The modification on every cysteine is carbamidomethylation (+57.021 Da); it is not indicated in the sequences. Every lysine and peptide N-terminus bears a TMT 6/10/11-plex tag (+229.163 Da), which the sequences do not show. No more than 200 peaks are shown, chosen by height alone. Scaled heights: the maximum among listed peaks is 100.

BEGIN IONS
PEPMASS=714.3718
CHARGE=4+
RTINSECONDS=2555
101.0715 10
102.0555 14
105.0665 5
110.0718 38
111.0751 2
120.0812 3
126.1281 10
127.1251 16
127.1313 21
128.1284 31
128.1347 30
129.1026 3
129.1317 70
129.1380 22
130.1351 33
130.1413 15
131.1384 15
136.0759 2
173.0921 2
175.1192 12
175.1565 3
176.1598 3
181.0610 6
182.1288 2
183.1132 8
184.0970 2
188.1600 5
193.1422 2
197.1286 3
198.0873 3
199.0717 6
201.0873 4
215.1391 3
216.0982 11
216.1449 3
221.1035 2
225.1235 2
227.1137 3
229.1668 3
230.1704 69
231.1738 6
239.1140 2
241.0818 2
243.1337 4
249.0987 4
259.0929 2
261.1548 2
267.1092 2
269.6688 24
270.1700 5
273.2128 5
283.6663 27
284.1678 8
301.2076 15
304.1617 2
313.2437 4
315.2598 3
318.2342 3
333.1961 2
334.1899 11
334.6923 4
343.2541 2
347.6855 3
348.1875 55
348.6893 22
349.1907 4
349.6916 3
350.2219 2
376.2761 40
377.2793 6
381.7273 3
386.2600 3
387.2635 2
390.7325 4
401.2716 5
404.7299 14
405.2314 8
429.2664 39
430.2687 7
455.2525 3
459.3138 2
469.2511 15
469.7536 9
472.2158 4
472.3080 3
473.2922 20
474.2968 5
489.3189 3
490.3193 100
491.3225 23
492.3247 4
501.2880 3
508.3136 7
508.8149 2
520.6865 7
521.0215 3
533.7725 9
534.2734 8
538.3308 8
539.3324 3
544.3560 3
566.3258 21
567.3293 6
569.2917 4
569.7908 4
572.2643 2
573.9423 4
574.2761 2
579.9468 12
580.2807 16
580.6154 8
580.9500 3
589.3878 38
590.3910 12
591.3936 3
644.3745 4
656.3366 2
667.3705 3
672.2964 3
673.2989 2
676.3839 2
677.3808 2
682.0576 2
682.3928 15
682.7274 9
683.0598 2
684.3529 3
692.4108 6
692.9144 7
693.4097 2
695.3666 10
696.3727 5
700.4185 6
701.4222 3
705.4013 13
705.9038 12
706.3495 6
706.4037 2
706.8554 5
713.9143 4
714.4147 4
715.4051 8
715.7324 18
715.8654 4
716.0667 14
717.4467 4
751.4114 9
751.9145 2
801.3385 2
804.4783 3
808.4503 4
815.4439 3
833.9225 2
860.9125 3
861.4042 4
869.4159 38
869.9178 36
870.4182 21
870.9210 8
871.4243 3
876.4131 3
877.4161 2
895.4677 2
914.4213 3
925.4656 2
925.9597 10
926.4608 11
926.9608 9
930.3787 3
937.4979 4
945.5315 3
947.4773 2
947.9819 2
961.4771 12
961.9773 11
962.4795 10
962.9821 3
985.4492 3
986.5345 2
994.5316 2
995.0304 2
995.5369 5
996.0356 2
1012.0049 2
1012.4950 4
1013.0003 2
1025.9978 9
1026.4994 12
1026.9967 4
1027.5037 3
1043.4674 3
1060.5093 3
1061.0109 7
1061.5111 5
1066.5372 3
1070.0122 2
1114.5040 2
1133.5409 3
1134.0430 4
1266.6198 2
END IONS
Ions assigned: 376.2761 [y1], 490.3193 [y2], 589.3878 [y3], 717.4467 [y4], 804.4783 [y5], 301.2076 [b1], 429.2664 [b2], 566.3258 [b3], 283.6663 [b3++], 695.3666 [b4], 348.1875 [b4++], 808.4503 [b5], 404.7299 [b5++], 937.4979 [b6], 469.2511 [b6++], 1066.5372 [b7], 533.7725 [b7++], 569.2917 [b8++], 1266.6198 [b9], 869.4159 [b13++], 579.9468 [b13+++], 925.9597 [b14++], 961.4771 [b15++], 1025.9978 [b16++], 1133.5409 [b18++], 472.3080 [y2-H2O], 473.2922 [y2-NH3], 700.4185 [y4-NH3], 1060.5093 [b17-H2O++], 1061.0109 [b17-NH3++], 273.2128 [a1], 401.2716 [a2], 538.3308 [a3], 667.3705 [a4], 173.0921 [EA-CO internal], 198.0873 [SQ-H2O internal], 201.0873 [EA internal], 215.1391 [EL-CO internal], 216.0982 [SQ internal], 225.1235 [EL-H2O internal], 239.1140 [HE-CO internal], 241.0818 [EE-H2O internal], 243.1337 [EL internal], 249.0987 [HE-H2O internal], 259.0929 [EE internal], 267.1092 [HE internal], 472.2158 [ERAD internal], 101.0715 [immonium Q], 102.0555 [immonium E], 110.0718 [immonium H], 230.1704 [cleaved tag], 126.1281 [tag reporter], 127.1251 [tag reporter], 127.1313 [tag reporter], 128.1284 [tag reporter], 128.1347 [tag reporter], 129.1317 [tag reporter], 129.1380 [tag reporter], 130.1351 [tag reporter], 130.1413 [tag reporter], 131.1384 [tag reporter], 111.0751 [immonium H isotope], 231.1738 [cleaved tag isotope], 284.1678 [b3++ isotope], 348.6893 [b4++ isotope], 349.1907 [b4++ 2nd isotope], 349.6916 [b4++ 3rd isotope], 377.2793 [y1 isotope], 405.2314 [b5++ isotope], 430.2687 [b2 isotope], 469.7536 [b6++ isotope], 474.2968 [y2-NH3 isotope], 491.3225 [y2 isotope], 492.3247 [y2 2nd isotope], 534.2734 [b7++ isotope], 539.3324 [a3 isotope], 567.3293 [b3 isotope], 569.7908 [b8++ isotope], 580.2807 [b13+++ isotope], 580.6154 [b13+++ 2nd isotope], 580.9500 [b13+++ 3rd isotope], 590.3910 [y3 isotope], 591.3936 [y3 2nd isotope], 696.3727 [b4 isotope], 701.4222 [y4-NH3 isotope], 869.9178 [b13++ isotope], 870.4182 [b13++ 2nd isotope], 870.9210 [b13++ 3rd isotope], 926.4608 [b14++ isotope], 926.9608 [b14++ 2nd isotope], 961.9773 [b15++ isotope], 962.4795 [b15++ 2nd isotope], 962.9821 [b15++ 3rd isotope], 1026.4994 [b16++ isotope], 1026.9967 [b16++ 2nd isotope], 1027.5037 [b16++ 3rd isotope], 1061.5111 [b17-NH3++ isotope], 1134.0430 [b18++ isotope]
Match: AQHELEEAEERADIAESQVNK
Chance of being right: 99%
Chemical formula: C114[13C]8H198N32[15N]2O44
Bond coverage: 17 of 20
Source protein: Myosin-3 (Myh3, P13541)
Residues: 1900-1920
Species: Mus musculus
Order not shown by the fragments: E10-D13

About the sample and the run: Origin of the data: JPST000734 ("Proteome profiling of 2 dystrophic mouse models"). Taxonomy: Mus musculus. The digest was prepared with trypsin. Setup: Q Exactive, HCD.